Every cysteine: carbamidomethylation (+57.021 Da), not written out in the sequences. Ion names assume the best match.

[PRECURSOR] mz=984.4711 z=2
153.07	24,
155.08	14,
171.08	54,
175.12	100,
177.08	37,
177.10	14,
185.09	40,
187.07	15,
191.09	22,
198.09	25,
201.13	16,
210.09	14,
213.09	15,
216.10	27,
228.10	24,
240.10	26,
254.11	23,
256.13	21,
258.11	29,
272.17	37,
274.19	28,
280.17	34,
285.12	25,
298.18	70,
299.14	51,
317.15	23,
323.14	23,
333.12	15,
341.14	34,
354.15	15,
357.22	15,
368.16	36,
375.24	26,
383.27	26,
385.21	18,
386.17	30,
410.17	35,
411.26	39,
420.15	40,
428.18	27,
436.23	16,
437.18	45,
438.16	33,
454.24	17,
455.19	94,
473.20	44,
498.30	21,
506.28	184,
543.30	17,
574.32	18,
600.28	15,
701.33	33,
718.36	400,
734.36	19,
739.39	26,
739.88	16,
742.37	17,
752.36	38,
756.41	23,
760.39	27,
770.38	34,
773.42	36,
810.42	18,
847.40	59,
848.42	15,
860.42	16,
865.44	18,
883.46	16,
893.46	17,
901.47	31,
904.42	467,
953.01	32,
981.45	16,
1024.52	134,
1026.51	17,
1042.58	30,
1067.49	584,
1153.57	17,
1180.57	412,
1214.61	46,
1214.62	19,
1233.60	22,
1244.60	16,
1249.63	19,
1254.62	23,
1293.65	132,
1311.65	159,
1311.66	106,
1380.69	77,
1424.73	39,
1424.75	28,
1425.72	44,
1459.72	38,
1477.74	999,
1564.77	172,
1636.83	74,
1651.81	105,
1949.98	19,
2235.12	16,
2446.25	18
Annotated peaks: 175.12 = y1+, 185.09 = int. SP, 187.07 = int. GE, 198.09 = b3-H2O+, 201.13 = int. SL, 213.09 = int. PD, 216.10 = b3+, 274.19 = y2+, 280.17 = int. PSL-H2O, 298.18 = int. PSL, 299.14 = b4-H2O+, 317.15 = b4+, 375.24 = y3+, 385.21 = int. SPSL, 386.17 = b5-H2O+, 411.26 = int. PSLL, 473.20 = b6-H2O+, 506.28 = y4+, 574.32 = int. PSLLY, 701.33 = y6-NH3+, 718.36 = y6+, 770.38 = b9-H2O+, 847.40 = y7+, 883.46 = b10-H2O+, 901.47 = b10+, 904.42 = y8+, 1067.49 = y9+, 1180.57 = y10+, 1293.65 = y11+, 1380.69 = y12+, 1459.72 = y13-H2O+, 1477.74 = y13+, 1564.77 = y14+, 1651.81 = y15+
What it could be:
* AGSTSSPSLLYGEPDMTVR, probability 0.99
Theoretical neutral mass: 1966.9306 Da
Share of listed intensity explained: 68%
Cleavages seen: 15 of 18
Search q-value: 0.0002
Protein: Ribonuclease E (rne, A0ABY3Z6B9)
Protein positions: 795-813
Species: Streptomyces rimosus
Stretches of unproven order: A1-S3, P14-D15

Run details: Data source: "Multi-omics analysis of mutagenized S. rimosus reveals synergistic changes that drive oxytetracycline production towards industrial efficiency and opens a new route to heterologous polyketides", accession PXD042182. Species of origin: Streptomyces rimosus subsp. rimosus. Conditions of this sample: material: cells. The enzyme used for digestion was trypsin. The instrument was Q Exactive HF. Peaks come from MaxQuant's processed lists, in which most multiply charged fragments are given as 1+.